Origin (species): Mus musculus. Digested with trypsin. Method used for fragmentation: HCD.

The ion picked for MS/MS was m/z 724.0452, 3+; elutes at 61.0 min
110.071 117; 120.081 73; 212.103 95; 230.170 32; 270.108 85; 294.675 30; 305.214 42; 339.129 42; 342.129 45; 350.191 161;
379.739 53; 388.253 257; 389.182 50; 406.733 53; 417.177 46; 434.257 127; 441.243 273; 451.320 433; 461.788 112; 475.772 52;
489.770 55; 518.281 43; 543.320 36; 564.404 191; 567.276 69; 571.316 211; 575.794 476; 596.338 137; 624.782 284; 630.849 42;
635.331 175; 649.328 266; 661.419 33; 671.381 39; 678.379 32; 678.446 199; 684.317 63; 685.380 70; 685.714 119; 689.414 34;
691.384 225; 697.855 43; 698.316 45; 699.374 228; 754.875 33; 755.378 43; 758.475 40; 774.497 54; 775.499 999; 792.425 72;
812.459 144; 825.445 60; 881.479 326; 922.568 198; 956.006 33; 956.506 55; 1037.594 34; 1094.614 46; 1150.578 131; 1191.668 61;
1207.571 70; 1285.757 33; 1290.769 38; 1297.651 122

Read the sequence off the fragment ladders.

The neutral mass calculated from the precursor m/z 724.0452 and charge 3+ is 2169.114 Da.

From a start of water plus a proton (19.018), the y ions read from the C-terminal end:
y1 451.320: +432.302 = K(+304.21)
y2 564.404: +113.084 = L/I
y3 678.446: +114.042 = N
y4 775.499: +97.053 = P
y5 922.568: +147.069 = F
y6 1037.594: +115.026 = D
y7 1094.614: +57.020 = G
y8 1191.668: +97.054 = P
What is left from the last y ion to MH+: 978.45 = a gap that this step does not resolve

We read the b series from the N-terminus, starting from a proton (1.007):
b1 434.257: +433.250 = E with the terminal +304.21
b2 571.316: +137.059 = H
b3 699.374: +128.058 = Q
b4 812.459: +113.085 = L/I

Given the precursor mass, the b ion at 812.459 and the y ion at 1191.668 break bonds that are 167.00 apart: S(+79.97)

The match is [TMTpro]-EHQIS[Phospho]PGDFPNLK[TMTpro] (calculated mass 2169.112 Da). Caveat: nothing in these steps tells L from I.

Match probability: 99%
Peak assignments: 775.499 is y4; 575.794 is b8-H3PO4++; 451.320 is y1; 881.479 is b5-H3PO4; 624.782 is b8++; 441.243 is b5-H3PO4++; 649.328 is b9-H3PO4++; 388.253 is y4++; 699.374 is b3; 691.384 is prec-H3PO4+++; 571.316 is b2; 678.446 is y3; 922.568 is y5; 564.404 is y2; 350.191 is b3++; 812.459 is b4; 596.338 is y8++; 1150.578 is b8-H3PO4; 434.257 is b1; 1297.651 is b9-H3PO4; 110.071 is imm H; 461.788 is y5++; 212.103 is internal PN; 270.108 is internal PGD; 120.081 is imm F; 1191.668 is y8; 489.770 is b6-H3PO4++; 406.733 is b4++; 379.739 is y4-NH3++; 1094.614 is y7; 417.177 is internal PGDF; 698.316 is b9++; 697.855 is b10-H3PO4++; 518.281 is b7-H3PO4++; 755.378 is b11-H3PO4++ 13C; 305.214 is tag ion; 630.849 is y9-H3PO4++; 758.475 is y4-NH3; 671.381 is a3; 543.320 is a2; 1037.594 is y6; 754.875 is b11-H3PO4++; 661.419 is y3-NH3